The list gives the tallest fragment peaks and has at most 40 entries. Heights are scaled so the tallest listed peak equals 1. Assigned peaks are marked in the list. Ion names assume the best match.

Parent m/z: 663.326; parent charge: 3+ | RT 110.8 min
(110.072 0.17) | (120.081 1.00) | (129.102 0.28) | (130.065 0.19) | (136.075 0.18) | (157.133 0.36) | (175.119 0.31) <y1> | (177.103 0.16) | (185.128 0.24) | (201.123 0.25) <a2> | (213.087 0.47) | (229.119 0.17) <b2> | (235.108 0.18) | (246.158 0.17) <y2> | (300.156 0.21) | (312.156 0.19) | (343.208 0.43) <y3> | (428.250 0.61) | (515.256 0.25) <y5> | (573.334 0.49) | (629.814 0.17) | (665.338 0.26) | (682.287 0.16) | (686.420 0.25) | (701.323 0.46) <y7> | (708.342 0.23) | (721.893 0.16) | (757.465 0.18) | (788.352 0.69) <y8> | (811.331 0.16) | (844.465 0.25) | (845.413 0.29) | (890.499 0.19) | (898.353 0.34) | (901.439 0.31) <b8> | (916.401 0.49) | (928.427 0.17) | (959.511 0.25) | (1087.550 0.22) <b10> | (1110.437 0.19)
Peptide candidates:
#1 IDSIAQSWSVLSGEGDPAR (99%)
Elemental formula: C85H134N24O31 | Calculated monoisotopic mass: 1986.9647 Da | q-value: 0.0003 | Residues whose order the peaks leave open: I1-D2, S3-W8, S9-V10, G13-E14, G15-D16

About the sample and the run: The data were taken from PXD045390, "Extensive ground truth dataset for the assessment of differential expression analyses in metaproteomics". The proteins were cleaved with trypsin. Measured on Orbitrap Exploris 480 (HCD).